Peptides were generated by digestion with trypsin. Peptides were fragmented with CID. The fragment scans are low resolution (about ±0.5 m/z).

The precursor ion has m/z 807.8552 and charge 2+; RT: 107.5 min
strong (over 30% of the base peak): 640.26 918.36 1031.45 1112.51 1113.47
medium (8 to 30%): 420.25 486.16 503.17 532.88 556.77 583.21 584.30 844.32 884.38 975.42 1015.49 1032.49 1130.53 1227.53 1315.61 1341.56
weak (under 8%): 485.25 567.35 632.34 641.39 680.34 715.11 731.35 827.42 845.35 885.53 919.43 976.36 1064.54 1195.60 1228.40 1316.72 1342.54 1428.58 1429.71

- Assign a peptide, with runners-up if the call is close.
  WSNDPMIMGYSEGK 90%

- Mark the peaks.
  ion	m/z
y4	420.25
y6	640.26
y8	884.38
y9	1015.49
y10	1112.51
y10++	556.77
y11	1227.53
y12	1341.56
y13	1428.58
b4	503.17
b6	731.35
b7	844.32
b8	975.42
b10	1195.60
b4-H2O	485.25
b4-NH3	486.16
b7-NH3	827.42
b5-NH3 or y5	583.21
y6 iso1	641.39
b7 iso1	845.35
y8 iso1	885.53
b8 iso1	976.36
y10 iso1	1113.47
y11 iso1	1228.40
y12 iso1	1342.54
y13 iso1	1429.71

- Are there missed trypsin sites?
  There are none.